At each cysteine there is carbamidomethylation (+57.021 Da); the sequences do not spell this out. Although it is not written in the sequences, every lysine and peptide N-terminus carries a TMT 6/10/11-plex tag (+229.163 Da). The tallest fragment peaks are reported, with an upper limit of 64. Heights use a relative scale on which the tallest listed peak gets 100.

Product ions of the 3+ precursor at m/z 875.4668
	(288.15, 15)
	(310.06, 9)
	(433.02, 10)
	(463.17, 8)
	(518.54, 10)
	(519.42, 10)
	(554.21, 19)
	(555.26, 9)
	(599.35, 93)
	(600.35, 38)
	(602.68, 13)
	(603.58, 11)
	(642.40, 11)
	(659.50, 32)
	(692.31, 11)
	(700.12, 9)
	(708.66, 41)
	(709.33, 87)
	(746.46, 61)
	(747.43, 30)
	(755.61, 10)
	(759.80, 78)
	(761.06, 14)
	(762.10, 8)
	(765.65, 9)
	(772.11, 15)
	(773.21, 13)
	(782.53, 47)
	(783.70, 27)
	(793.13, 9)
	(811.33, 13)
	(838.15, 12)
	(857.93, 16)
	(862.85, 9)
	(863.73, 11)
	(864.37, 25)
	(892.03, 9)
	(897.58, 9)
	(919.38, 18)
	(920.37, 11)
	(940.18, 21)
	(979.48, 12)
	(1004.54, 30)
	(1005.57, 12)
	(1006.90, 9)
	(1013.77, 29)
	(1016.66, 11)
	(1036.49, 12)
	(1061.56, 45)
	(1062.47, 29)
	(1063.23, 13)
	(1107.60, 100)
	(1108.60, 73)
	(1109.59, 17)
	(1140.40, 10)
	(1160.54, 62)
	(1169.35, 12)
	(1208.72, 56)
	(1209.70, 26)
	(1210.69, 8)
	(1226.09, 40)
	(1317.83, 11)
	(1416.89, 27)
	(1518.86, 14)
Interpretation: VEAYTADGAPLVFGEEFPTILR [near certain]
Theoretical neutral mass: 2623.3737 Da; Precursor mass error: +1.9 ppm; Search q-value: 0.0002; Source protein: Cysteine proteinase (PAPYR_1225, A0ABQ8USF3); Residues: 244-265; Order not shown by the fragments: V1-Y4, T5-A6, P10-L11, P18-I20
Peak annotations: 288.15 -> y2, 599.35 -> y5, 600.35 -> y5 M+1, 659.50 -> b11^2, 692.31 -> b4, 700.12 -> b12-H2O^2, 709.33 -> b12^2, 746.46 -> y6, 747.43 -> y6 M+1, 759.80 -> y13^2, 782.53 -> b13^2, 864.37 -> b6, 940.18 -> b16^2, 979.48 -> b7, 1004.54 -> y8, 1005.57 -> y8 M+1, 1013.77 -> b17^2, 1036.49 -> b8, 1061.56 -> y9, 1062.47 -> y9 M+1, 1107.60 -> b9, 1108.60 -> b9 M+1, 1169.35 -> b20^2, 1208.72 -> y10, 1209.70 -> y10 M+1, 1226.09 -> b21^2, 1317.83 -> b11, 1416.89 -> b12

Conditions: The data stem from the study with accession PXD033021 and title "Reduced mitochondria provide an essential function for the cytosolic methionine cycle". Origin (species): Paratrimastix pyriformis. Sample details: material: cells; tmt channels: differential centrifugation subcellular fractions (LOPIT). Cleaved with trypsin. Fragmentation: CID; instrument: Orbitrap Fusion. Fragment m/z values are accurate only to about 0.5.